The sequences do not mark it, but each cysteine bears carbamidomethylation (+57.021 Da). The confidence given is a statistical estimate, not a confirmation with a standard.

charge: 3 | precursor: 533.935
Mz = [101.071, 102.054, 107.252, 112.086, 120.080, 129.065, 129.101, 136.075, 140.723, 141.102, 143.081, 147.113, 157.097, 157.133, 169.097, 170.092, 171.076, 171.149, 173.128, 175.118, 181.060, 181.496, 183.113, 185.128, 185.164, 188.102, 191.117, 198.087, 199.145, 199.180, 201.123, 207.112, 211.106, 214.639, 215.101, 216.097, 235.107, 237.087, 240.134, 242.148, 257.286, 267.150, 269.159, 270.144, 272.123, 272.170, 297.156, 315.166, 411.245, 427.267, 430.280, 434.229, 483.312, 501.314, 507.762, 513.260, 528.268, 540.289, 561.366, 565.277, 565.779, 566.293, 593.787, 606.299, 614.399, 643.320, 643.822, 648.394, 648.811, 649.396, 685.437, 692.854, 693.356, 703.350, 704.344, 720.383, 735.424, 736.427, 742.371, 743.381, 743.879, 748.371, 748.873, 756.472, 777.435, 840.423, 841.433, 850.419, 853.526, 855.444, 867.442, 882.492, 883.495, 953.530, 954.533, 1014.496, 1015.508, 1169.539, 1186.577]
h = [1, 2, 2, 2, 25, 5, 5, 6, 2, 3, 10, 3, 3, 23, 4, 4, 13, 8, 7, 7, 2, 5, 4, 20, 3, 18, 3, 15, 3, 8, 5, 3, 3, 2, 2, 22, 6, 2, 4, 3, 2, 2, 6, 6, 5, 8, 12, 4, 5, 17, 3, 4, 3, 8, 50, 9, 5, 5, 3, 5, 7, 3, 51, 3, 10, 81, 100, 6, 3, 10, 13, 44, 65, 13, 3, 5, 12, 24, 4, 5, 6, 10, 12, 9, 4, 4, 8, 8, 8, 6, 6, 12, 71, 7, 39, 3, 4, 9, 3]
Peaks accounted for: 175.118 y1 +R | 272.170 y2 +P | 214.639 y3++ +R | 720.383 y5 +YE | 867.442 y6 +F | 434.229 y6++ | 1014.496 y7 +F | 507.762 y7++ | 565.277 y8++ +D | 1186.577 y9 +G | 593.787 y9++ | 643.320 y10++ +V | 692.854 y11++ +V | 743.381 y12++ +T | 216.097 b2 +NT | 315.166 b3 +V | 411.245 y3-NH3 | 540.289 y4-NH3 | 703.350 y5-NH3 | 850.419 y6-NH3 | 1169.539 y9-NH3 | 198.087 b2-H2O | 297.156 b3-H2O | 704.344 b12-H2O++ | 188.102 a2 | 528.268 p-NH3+++ | 272.123 int VGD | 102.054 immonium E | 112.086 immonium R-NH3 | 120.080 immonium F | 136.075 immonium Y | 643.822 y10++ M+1 | 693.356 y11++ M+1 | 743.879 y12++ M+1
Suggested sequence: NTVVGDFFYERPR, 99%
Intensity explained: 54% | Backbone bonds with an ion: 11 of 12 | Taxon: Toxoplasma gondii | Order not fixed by the main ion series: Y9-E10
Probable second peptide in the scan: VDPAAIAAIAR, charge 2, m/z 534.31; its peaks: 215.101 b2 | 430.280 y4 | 501.314 y5 | 614.399 y6 | 685.437 y7 | 756.472 y8 | 853.526 y9

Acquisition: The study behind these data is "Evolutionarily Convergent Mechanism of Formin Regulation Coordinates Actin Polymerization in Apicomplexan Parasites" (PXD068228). Organism(s): Toxoplasma gondii ME49. Digestion: trypsin. Acquired on Orbitrap Eclipse.